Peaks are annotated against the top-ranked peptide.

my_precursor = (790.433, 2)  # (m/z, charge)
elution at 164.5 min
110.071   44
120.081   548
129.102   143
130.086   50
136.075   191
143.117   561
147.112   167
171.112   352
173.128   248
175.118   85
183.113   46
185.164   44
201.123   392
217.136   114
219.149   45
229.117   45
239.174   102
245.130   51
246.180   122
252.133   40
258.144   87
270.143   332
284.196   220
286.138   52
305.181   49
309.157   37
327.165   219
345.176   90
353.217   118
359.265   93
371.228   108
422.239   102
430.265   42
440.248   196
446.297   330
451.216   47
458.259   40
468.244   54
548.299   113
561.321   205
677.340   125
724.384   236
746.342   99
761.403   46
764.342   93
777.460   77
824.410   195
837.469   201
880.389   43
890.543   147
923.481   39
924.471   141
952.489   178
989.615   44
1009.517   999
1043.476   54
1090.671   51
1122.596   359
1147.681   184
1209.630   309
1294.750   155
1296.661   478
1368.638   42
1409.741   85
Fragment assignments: 147.112: y1 | 246.180: y2 | 359.265: y3 | 446.297: y4 | 561.321: y5 | 724.384: y6 | 837.469: y7 | 952.489: y8 | 1009.517: y9 | 1122.596: y10 | 1209.630: y11 | 1296.661: y12 | 1409.741: y13 | 171.112: b2 | 284.196: b3 | 371.228: b4 | 458.259: b5 | 129.102: y1-H2O | 130.086: y1-NH3 | 353.217: b4-H2O | 440.248: b5-H2O | 143.117: a2 | 430.265: a5 | 173.128: internal-IS-CO | 183.113: internal-IS-H2O | 201.123: internal-IS | 229.117: internal-DL | 258.144: internal-SLG | 286.138: internal-LGD | 345.176: internal-SSLG | 136.075: immonium Y
Peptide: GIISSLGDLYDSLVK (0.99)
Modified residues: none
Formula: C71H118N16O24
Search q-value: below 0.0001
Residues whose order the peaks leave open: G1-I2

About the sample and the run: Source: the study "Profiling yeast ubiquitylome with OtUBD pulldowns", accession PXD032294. organism=Saccharomyces cerevisiae. Conditions of this sample: material: whole cell lysate, affinity pulldown eluate; medium: YPD; time: mid-exponential phase. Cleaved with trypsin. The measurements were made on Q Exactive.